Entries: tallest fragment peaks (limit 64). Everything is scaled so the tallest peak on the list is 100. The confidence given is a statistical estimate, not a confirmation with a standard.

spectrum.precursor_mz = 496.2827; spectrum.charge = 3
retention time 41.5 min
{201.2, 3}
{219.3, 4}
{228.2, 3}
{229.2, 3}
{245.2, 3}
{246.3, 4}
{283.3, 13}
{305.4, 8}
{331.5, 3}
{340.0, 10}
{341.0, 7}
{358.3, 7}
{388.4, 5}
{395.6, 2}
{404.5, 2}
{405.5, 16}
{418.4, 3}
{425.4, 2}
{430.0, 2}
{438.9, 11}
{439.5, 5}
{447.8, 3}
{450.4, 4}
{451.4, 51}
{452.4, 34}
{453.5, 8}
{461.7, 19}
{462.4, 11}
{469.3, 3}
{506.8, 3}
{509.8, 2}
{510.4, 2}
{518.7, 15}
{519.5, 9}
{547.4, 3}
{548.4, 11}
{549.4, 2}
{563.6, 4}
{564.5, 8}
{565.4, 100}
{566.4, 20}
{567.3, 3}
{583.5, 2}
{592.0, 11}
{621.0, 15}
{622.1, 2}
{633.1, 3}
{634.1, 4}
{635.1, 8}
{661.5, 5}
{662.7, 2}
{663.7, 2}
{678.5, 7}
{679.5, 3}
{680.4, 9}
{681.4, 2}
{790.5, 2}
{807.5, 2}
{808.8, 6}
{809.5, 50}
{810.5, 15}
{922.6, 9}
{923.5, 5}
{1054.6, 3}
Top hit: (+304.21)-M(+15.99)IDELNK(+304.21) (prob. 80%); or (+304.21)-M(+15.99)DLENLK(+304.21) (prob. 20%)
Another sequence also explains some of the peaks.
Fragment matches, taking the likeliest candidate: y2(2+) or b2(2+) = 283.3, y3(2+) = 340.0, y4(2+) = 404.5, b4(2+) = 405.5, y1 = 451.4, y5(2+) or b5(2+) = 461.7, b6(2+) or y6(2+) = 518.7, y2-17 or b2-17 = 548.4, y2 or b2 = 565.4, y3-17 = 661.5, y3 = 678.5, y3+i = 679.5, b3 = 680.4, b3+i = 681.4, y4 = 807.5, b4 = 809.5, b4+i = 810.5, y5 or b5 = 922.6

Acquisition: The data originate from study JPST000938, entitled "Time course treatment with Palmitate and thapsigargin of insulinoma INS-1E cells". The biological material was derived from Rattus rattus. Sample details: material: INS-1E insulinoma cells; strain: INS-1E. Protease: trypsin. MS instrument: LTQ Orbitrap Velos | fragmentation: CID. Fragment tolerance: 0.5 m/z.